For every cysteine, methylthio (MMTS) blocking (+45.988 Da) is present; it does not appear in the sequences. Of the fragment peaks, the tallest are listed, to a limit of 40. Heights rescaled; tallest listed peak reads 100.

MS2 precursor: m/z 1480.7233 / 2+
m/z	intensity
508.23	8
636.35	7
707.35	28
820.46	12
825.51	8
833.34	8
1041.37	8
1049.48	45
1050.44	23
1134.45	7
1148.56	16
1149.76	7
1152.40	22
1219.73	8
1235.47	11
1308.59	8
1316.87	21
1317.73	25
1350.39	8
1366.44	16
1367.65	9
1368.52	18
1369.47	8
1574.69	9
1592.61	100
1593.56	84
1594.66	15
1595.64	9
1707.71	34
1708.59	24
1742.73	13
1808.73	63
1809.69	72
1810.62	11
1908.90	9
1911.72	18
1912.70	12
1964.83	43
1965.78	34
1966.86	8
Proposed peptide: VIDPYSASYGVTDPEFAVTQIAQTTMR - 0.99
Modified residues: none
Molecular formula: C131H202N32O44S
Monoisotopic mass: 2959.4273 Da
Mass error: +1.6 ppm
Explained intensity: 86%
Backbone bonds with an ion: 14 of 26
Protein match: Band 7 domain-containing protein (BEMITA_LOCUS877, A0A9P0EXP3)
Protein positions: 118-144
Measured neutral mass: 2959.432 Da
Stretches of unproven order: V1-D3, P4-S8, G10-V11, P14-E15, T19-Q20, T24-R27
Explained peaks: 508.23 is y4; 636.35 is y5; 707.35 is y6; 820.46 is y7; 833.34 is b8; 1049.48 is y9; 1050.44 is y9 M+1; 1134.45 is b11-H2O; 1148.56 is y10; 1149.76 is y10 M+1; 1152.40 is b11; 1219.73 is y11; 1235.47 is b12-H2O; 1316.87 is y24 2+; 1350.39 is b13-H2O; 1366.44 is y12; 1368.52 is b13; 1369.47 is b13 M+1; 1574.69 is y14-H2O; 1592.61 is y14; 1593.56 is y14 M+1; 1707.71 is y15; 1708.59 is y15 M+1; 1808.73 is y16; 1809.69 is y16 M+1; 1911.72 is b18; 1912.70 is b18 M+1; 1964.83 is y18; 1965.78 is y18 M+1

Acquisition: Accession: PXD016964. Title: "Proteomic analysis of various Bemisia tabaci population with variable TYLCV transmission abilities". The sample is from Bemisia tabaci. Whole-body proteomes of nine laboratory-reared whitefly populations from two cryptic species (MEAM1 and MED) differing in their ability to transmit Tomato yellow leaf curl virus were compared. The aim was to find insect and bacterial symbiont proteins associated with efficient virus transmission, with three biological and three technical replicates per population. Cleaved with trypsin. Analysis was carried out on LTQ Orbitrap Velos. Low-resolution MS/MS; allow 0.5 m/z on fragment masses.